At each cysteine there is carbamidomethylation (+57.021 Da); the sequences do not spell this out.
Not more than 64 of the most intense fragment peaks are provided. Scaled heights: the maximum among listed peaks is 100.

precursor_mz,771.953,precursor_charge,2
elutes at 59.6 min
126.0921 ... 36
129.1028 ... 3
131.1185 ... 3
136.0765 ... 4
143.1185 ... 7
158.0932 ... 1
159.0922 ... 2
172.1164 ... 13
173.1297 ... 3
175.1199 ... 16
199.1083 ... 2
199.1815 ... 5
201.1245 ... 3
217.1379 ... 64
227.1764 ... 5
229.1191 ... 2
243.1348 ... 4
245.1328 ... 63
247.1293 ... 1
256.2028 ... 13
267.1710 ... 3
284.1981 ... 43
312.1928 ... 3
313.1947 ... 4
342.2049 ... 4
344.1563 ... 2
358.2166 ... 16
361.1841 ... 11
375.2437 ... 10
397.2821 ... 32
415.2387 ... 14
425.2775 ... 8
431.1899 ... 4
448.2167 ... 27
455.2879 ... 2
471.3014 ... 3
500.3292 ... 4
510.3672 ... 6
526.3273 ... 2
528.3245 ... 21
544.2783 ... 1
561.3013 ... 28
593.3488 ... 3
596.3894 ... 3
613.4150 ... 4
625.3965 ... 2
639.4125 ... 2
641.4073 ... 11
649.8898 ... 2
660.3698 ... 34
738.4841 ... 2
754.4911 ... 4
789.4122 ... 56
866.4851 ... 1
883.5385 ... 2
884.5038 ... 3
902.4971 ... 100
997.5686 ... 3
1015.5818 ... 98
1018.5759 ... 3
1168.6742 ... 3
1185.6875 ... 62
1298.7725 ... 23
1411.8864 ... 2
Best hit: MLIK[Acetyl]LLEVLSGER (confidence 90%)
Theoretical neutral mass: 1541.8851 Da; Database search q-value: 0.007; Organism: Homo sapiens; Observed mass: 1541.891 Da
What each peak is: imm. K(ac)-17 = 126.0921, imm. K(ac) = 143.1185, y1-17 = 158.0932, internal LS-28 = 173.1297, y1 = 175.1199, internal LI-28 = 199.1815, internal LS = 201.1245, a2 = 217.1379, internal LI = 227.1764, internal EV = 229.1191, internal LE = 243.1348, b2 = 245.1328, internal IK[Acetyl]-28 = 256.2028, internal IK[Acetyl] = 284.1981, internal LEV = 342.2049, y3-17 = 344.1563, b3 = 358.2166, y3 = 361.1841, internal LIK[Acetyl] = 397.2821, y4-17 = 431.1899, y4 = 448.2167, internal LLEV = 455.2879, a4 = 500.3292, internal LIK[Acetyl]L = 510.3672, internal K[Acetyl]LLE = 526.3273, b4 = 528.3245, y5-17 = 544.2783, y5 = 561.3013, y10^2 = 593.3488, a5 = 613.4150, b5 = 641.4073, y11^2 = 649.8898, y6 = 660.3698, b6 = 754.4911, y7 = 789.4122, b7 = 883.5385, y8 = 902.4971, y9-18 = 997.5686, y9 = 1015.5818, y10 = 1185.6875, y11 = 1298.7725

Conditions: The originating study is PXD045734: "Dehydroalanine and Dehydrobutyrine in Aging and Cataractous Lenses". This sample is of Homo sapiens origin. Sample conditions: material: lens fiber cells; extract: urea-insoluble fraction; lens region: inner nucleus. Digestion enzyme: trypsin. Setup: Q Exactive, HCD.